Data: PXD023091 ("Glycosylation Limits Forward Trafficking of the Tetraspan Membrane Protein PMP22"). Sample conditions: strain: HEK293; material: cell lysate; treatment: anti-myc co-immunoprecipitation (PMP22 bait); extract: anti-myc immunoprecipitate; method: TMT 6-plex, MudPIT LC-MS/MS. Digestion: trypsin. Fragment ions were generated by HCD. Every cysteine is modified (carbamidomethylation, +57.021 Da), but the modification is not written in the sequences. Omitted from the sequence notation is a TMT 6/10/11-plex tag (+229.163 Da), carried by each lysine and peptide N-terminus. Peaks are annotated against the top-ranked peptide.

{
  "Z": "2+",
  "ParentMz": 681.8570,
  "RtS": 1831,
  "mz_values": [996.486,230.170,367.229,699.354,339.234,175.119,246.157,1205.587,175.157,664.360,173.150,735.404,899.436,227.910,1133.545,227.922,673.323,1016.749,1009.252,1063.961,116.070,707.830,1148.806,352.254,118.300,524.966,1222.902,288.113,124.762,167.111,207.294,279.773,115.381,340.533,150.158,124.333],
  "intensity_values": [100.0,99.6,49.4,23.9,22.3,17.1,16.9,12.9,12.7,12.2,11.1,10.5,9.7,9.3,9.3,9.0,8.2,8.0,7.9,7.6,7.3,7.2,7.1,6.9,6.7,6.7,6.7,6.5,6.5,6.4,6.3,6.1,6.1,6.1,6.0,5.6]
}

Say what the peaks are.
y1 +R at 175.12; y2 +A at 246.16; y7 at 699.35; y9 +AE at 899.44; y10 +P at 996.49; b1 +H at 367.23; b4 +PAE at 664.36; b5 +A at 735.40; a1 at 339.23; whole tag at 230.17

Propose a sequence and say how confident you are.
HPAEAPNNGAR
Confidence: 99%
Close rivals: nothing close

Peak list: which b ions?
b1, b4 and b5.

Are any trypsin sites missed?
Count: 0.